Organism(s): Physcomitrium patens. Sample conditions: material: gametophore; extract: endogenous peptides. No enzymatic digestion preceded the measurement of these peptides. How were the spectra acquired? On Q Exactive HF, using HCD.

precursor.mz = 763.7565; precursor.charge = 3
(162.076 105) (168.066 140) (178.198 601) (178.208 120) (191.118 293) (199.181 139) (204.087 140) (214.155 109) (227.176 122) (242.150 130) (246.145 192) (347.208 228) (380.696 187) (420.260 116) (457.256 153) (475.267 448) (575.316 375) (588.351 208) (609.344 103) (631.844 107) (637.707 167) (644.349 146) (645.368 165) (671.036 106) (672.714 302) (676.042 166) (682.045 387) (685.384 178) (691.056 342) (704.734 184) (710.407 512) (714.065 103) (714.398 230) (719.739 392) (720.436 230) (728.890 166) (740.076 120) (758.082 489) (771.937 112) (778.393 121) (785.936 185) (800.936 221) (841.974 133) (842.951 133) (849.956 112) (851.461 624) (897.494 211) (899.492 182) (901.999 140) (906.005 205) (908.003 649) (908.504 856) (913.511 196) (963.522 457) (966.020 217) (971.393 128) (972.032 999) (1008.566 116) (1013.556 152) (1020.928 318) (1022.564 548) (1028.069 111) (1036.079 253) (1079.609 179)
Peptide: AFKQITTASDNLRKEVQLIN
Chance of being right: 90%
Modified residues: none | Explained intensity: 53% | Source protein: Uncharacterized protein (LOC112291799, A0A2K1JIX3) | Taxon: Physcomitrium patens | Order not shown by the fragments: T7-V16, I19-N20
Assignments:
mz,ion
191.118,a(2)
199.181,int LI-CO
214.155,int QI-CO
227.176,int LI
242.150,int QI
246.145,y(2)
347.208,b(3)
457.256,b(4)-H2O
475.267,b(4)
588.351,b(5)
691.056,y(18)³⁺
740.076,y(19)³⁺
758.082,prec-NH3³⁺
800.936,y(14)²⁺
842.951,y(15)-NH3²⁺
851.461,y(15)²⁺
899.492,y(16)-NH3²⁺
901.999,b(16)²⁺
908.003,y(16)²⁺
908.504,y(16)²⁺ 13C
963.522,y(17)-NH3²⁺
966.020,b(17)²⁺
972.032,y(17)²⁺
1013.556,b(18)-H2O²⁺
1022.564,b(18)²⁺
1036.079,y(18)²⁺